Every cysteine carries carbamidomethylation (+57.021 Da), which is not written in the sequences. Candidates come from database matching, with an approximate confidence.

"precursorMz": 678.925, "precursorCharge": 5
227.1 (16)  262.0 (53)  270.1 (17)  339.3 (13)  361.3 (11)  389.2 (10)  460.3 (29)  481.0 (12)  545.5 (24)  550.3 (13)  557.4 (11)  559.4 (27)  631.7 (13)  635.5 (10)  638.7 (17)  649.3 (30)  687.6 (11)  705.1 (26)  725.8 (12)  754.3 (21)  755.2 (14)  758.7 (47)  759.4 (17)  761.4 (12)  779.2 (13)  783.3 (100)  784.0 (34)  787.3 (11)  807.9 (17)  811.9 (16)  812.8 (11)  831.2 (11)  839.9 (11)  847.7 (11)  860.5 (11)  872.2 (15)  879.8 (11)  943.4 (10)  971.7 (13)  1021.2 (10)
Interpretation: TCVADESHAGCDKSLHTLFGDELCKVATLR - near certain
Mods: only the fixed ones
Formula: C141H228N42O49S3
Calculated monoisotopic mass: 3389.5802 Da
Cleavages seen: 10 of 29
Precursor neutral mass: 3389.589 Da
Order not fixed by the main ion series: T1-C2, A4-T17, L18-D21, T28-R30
Ion assignments: y(3) 389.2; y(4) 460.3; y(5) 559.4; y(6) 687.6; y(7) 847.7; y(8) 2+ 481.0; y(9) 2+ 545.5; y(13) 2+ 761.4; b(2) 262.0; b(3) 361.3

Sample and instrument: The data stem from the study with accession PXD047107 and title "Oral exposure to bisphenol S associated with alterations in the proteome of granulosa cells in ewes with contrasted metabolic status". The sample originates from Ovis aries. Recorded for this sample: strain: Ile-de-France; material: granulosa cells from preovulatory follicles; fraction: gel band 1. The protease here was trypsin. The mass spectrometer was LTQ Orbitrap Velos. Fragments were measured at unit resolution, so match them within 0.5 m/z.